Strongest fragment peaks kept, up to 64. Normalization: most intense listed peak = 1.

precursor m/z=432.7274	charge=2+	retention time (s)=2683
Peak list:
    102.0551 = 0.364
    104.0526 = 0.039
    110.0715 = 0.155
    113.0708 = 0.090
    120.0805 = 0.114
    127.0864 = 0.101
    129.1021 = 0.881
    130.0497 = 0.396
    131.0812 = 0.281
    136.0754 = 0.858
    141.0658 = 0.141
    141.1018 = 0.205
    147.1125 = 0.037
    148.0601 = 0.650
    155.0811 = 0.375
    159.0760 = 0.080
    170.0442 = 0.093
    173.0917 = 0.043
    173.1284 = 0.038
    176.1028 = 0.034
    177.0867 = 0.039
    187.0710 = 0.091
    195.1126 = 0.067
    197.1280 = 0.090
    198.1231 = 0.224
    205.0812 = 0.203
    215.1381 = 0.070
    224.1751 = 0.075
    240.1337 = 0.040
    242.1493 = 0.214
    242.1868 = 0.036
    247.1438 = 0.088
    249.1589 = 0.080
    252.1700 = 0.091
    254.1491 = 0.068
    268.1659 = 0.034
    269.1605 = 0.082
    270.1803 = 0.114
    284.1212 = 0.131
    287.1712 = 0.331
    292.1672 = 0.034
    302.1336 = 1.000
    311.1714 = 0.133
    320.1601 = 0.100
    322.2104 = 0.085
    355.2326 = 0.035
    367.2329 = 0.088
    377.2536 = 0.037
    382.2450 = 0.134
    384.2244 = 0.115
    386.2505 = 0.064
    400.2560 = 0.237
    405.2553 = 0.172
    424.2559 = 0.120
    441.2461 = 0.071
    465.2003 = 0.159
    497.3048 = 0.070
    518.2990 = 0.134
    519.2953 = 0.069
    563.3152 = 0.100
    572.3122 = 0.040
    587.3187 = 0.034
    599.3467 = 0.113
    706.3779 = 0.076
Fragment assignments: {"148.0601": "y1 +E", "205.0812": "y2 +G", "302.1336": "y3 +P", "465.2003": "y4 +Y", "706.3779": "y6 +KI", "159.0760": "b2 +GT", "287.1712": "b3 +K", "400.2560": "b4 +I", "563.3152": "b5 +Y", "130.0497": "y1-H2O", "187.0710": "y2-H2O", "284.1212": "y3-H2O", "141.0658": "b2-H2O", "269.1605": "b3-H2O", "382.2450": "b4-H2O", "131.0812": "a2", "127.0864": "internal PG-CO", "155.0811": "internal PG", "242.1868": "internal KI", "102.0551": "E immonium", "136.0754": "Y immonium"}
Best hit: GTKIYPGE, confident
Modified residues: none
Share of listed intensity explained: 56%
Bonds covered: 6 of 7
Protein match: Large ribosomal subunit protein bL27 (rpmA, P05657)
Residues: 50-57
Measured neutral mass: 863.440 Da
Cleavage: one end was not made by the enzyme
Order taken from the database: G1-T2

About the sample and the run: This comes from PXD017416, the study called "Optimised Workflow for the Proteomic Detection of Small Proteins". Sample origin: Bacillus subtilis subsp. subtilis str. 168. Recorded for this sample: strain: 168 trp+; material: cells (intracellular proteins); extract: Lys-C digest; method: Q Exactive, HCD. MS/MS fragmentation: HCD.